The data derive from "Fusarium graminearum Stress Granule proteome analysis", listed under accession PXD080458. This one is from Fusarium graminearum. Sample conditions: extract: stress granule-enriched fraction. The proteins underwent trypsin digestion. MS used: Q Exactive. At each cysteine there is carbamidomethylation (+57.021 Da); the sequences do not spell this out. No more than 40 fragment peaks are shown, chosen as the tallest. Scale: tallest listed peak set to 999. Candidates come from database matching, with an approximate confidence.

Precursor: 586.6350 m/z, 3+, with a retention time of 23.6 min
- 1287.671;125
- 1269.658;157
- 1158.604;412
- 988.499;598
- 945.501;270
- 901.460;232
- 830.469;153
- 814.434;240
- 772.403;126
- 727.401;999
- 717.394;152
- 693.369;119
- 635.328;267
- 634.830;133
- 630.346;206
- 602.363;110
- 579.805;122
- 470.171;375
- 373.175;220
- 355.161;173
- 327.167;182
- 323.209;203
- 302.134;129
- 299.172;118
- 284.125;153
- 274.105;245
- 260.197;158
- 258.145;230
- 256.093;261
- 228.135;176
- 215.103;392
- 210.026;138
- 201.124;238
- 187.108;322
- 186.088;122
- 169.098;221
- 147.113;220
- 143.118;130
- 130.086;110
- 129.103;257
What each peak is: y1 at 147.113; y5 at 630.346; y6 at 727.401; y7 at 814.434; y8 at 901.460; y9 at 988.499; y11 at 1158.604; y11^2+ at 579.805; y13^2+ at 693.369; y15^2+ at 772.403; b2 at 215.103; b3 at 302.134; b4 at 373.175; y1-18 at 129.103; y1-17 at 130.086; y2-18 at 258.145; y12-18^2+ at 634.830; y12-17^2+ at 635.328; b3-18 at 284.125; b4-18 at 355.161; a2 at 187.108; internal-QG at 186.088; internal-LS at 201.124; internal-VQ at 228.135; internal-DSA-18 at 256.093; internal-DSA at 274.105; internal-AVQ at 299.172; internal-PPK at 323.209
Sequence: VDSAVQGLSSSPPKEEK
Posterior probability: 0.99
PTMs: none | Molecular formula: C74H124N20O29 | Intensity explained: 76% | Bonds covered: 10 of 16 | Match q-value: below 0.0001 | Protein match: DUF6699 domain-containing protein (FUG_LOCUS804, A0A2H3G0R1) | Location: 8-24 | Taxon: Gibberella zeae | Neutral mass: 1756.883 Da